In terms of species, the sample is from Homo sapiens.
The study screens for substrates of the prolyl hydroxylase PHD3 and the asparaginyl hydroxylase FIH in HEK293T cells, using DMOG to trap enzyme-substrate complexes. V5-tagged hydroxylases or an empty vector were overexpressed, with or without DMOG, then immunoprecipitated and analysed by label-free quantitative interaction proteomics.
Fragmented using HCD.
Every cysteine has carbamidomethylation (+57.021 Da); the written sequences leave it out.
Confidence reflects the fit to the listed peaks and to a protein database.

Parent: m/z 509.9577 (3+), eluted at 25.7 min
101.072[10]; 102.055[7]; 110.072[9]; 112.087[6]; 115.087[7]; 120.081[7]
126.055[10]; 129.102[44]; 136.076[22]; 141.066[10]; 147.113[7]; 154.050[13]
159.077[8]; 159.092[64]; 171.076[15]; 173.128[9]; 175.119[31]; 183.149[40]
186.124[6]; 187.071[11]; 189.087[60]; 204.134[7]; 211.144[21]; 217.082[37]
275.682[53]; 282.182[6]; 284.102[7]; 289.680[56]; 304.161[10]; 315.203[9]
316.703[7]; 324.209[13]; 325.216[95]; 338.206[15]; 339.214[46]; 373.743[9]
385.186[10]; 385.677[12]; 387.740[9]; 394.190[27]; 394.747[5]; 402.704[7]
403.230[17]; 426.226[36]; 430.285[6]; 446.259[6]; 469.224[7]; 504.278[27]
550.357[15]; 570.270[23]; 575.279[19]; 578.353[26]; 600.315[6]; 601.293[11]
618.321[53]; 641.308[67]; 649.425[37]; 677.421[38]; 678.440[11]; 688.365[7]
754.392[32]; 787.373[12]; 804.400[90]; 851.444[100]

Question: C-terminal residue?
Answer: Arginine, written R.

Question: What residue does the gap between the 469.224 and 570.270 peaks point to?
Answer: Difference 101.046, in line with threonine (T) (residue mass 101.048).

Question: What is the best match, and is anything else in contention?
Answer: RKHGVVPLATYMR
How sure: 99%

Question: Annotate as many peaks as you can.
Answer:
110.072 immonium H
112.087 immonium R-NH3
136.076 immonium Y
175.119 y1
282.182 int(PLA)
289.680 b5²⁺
339.214 b6²⁺
387.740 b7²⁺
426.226 y7²⁺
469.224 y3
504.278 prec-NH3³⁺
550.357 a5
570.270 y4
578.353 b5
641.308 y5
649.425 a6
677.421 b6
754.392 y6
851.444 y7

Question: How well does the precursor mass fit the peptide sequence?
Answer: The computed m/z is 509.9574; the error is therefore +0.6 ppm.

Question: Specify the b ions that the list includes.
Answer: b5, b6 and b7.